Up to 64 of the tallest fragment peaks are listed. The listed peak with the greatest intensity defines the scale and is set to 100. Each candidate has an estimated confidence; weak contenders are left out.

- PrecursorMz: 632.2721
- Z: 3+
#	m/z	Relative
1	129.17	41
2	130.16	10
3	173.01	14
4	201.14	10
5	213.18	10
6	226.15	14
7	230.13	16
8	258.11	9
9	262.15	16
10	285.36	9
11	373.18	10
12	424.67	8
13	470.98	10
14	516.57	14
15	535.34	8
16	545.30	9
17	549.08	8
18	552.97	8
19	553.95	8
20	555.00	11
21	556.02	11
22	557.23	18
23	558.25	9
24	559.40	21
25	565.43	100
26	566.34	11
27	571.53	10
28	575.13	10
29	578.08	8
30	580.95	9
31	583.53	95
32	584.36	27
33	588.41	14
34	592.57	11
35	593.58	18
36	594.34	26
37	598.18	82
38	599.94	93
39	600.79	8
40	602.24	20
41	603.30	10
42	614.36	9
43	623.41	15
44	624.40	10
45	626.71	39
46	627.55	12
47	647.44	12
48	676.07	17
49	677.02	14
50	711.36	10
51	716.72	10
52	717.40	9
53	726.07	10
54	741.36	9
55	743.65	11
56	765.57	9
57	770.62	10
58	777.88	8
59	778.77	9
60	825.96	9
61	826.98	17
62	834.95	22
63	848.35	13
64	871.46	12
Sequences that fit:
1. KNSGC[Carbamidomethyl]GYS[Phospho]IHQHQGNK | 60%
2. KNS[Phospho]GC[Carbamidomethyl]GYSIHQHQGNK | 25%
Peaks accounted for (best match): 129.17 [y1-H2O], 226.15 [b2-NH3], 583.53 [y5 or b15^3], 599.94 [precursor-H3PO4^3], 626.71 [precursor-H2O^3], 711.36 [y6], 825.96 [b15-H3PO4^2], 826.98 [y14^2], 848.35 [y7]

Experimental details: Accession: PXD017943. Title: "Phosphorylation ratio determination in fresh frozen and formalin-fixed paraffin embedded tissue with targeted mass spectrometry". Taxon: Homo sapiens. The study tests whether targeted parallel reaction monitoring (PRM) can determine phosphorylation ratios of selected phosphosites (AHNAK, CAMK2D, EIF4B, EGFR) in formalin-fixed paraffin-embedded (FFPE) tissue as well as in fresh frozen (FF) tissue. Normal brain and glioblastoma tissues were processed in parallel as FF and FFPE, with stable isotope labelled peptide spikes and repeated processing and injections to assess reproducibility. Conditions of this sample: material: fresh frozen brain tissue; clinical group: normal brain. The instrument was Orbitrap Fusion Lumos. Low-resolution MS/MS; allow 0.5 m/z on fragment masses.